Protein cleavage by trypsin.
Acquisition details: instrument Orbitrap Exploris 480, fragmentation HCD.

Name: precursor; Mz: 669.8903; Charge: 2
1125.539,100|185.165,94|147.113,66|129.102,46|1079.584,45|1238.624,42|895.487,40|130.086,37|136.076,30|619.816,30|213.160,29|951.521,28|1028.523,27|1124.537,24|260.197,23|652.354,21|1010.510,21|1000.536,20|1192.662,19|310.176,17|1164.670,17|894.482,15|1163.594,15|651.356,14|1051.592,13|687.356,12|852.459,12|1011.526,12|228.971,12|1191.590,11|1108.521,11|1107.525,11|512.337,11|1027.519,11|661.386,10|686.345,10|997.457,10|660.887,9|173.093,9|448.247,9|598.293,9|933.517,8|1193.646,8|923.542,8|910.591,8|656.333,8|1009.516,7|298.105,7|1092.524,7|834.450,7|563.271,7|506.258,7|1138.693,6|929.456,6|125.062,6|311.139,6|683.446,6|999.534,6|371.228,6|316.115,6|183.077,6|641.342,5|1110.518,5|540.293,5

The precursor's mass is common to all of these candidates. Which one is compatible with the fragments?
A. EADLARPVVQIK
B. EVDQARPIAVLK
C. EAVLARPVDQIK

A.

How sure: high, 99%
Assigned peaks:
  129.102 y1-H2O+
  130.086 y1-NH3+
  147.113 y1+
  173.093 a2+
  183.077 b2-H2O+
  260.197 y2+
  298.105 b3-H2O+
  316.115 b3+
  371.228 y3-NH3+
  512.337 y9++
  540.293 b10++
  656.333 b6+
  660.887 precursor-H2O++
  661.386 precursor-NH3++
  683.446 y6+
  834.450 b8-H2O+
  852.459 b8+
  910.591 y8+
  933.517 b9-H2O+
  951.521 b9+
  1051.592 a10+
  1079.584 b10+
  1138.693 y10+
  1164.670 a11+
  1192.662 b11+